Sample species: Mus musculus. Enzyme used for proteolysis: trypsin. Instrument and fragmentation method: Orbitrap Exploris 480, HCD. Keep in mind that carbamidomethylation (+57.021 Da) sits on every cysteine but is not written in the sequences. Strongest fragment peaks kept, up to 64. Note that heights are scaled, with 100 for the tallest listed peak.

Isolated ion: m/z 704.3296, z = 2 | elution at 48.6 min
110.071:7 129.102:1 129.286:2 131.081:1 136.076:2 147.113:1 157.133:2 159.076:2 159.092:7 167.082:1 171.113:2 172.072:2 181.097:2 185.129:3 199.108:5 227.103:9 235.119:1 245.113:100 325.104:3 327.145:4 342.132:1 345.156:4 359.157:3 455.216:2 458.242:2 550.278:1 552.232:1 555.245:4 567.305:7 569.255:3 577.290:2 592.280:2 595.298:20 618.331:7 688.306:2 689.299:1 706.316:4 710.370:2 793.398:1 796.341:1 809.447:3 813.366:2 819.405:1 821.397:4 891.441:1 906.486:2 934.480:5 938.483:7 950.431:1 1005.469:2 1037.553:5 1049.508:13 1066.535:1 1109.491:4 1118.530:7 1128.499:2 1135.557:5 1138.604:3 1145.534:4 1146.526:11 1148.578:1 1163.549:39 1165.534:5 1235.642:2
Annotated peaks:
immonium H	110.071
a2	131.081
b2	159.076
immonium W	159.092
y2-H2O	227.103
int. HP	235.119
y2	245.113
b3-H2O	327.145
y3-NH3	342.132
b3	345.156
y3	359.157
int. PEID	455.216
b4	458.242
a5	567.305
y5-H2O	569.255
b5-H2O	577.290
b5	595.298
a7	793.398
y7-NH3	796.341
y7	813.366
b7	821.397
a8	906.486
b8	934.480
y8	950.431
b9	1049.508
a10	1135.557
b10-H2O	1145.534
b10-NH3	1146.526
b10	1163.549
ID: GTWIHPEIDNPE, probability 0.99
Calculated mass: 1406.6466 Da | Precursor mass error: -1.4 ppm | Matched intensity: 74% | Bonds covered: 8 of 11 | Protein match: Calreticulin (Calr, P14211) | Observed mass: 1406.645 Da | Residues whose order the peaks leave open: G1-T2, P6-E7, P11-E12